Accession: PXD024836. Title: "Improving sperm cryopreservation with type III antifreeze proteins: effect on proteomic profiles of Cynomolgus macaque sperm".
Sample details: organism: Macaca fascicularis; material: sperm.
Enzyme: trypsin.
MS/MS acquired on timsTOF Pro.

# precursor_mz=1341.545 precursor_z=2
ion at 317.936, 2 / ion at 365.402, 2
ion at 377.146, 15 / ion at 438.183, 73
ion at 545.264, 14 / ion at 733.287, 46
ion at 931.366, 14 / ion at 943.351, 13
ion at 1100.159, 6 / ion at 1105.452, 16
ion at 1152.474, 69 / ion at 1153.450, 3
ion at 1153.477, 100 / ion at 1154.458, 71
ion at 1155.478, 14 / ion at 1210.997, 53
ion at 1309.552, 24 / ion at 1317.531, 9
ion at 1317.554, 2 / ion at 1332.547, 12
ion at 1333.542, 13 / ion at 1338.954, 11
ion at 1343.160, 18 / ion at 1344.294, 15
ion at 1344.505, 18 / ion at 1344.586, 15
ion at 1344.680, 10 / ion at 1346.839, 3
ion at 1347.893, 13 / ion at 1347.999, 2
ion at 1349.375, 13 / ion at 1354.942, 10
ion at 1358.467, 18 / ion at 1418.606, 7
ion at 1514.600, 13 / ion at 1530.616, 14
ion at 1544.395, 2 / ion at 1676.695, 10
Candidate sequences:
  DFNPVC(+57.02)GTDM(+15.99)ITYPNEC(+57.02)TLC(+57.02)MK [very likely, 90%]
Mods: carbamidomethylation on C6, oxidation on M10, carbamidomethylation on C17 and carbamidomethylation on C20; Elemental formula: C111H172N28O39S5; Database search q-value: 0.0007; Neutral mass: 2681.075 Da
Annotation: y19^2 at 1153.477; y3 at 438.183; y9 at 1152.474; b6 at 733.287; p-CH4SO^2 at 1309.552; b3 at 377.146; b13 at 1530.616; p-H2O^2 at 1332.547; y13 at 1676.695; b10 at 1153.450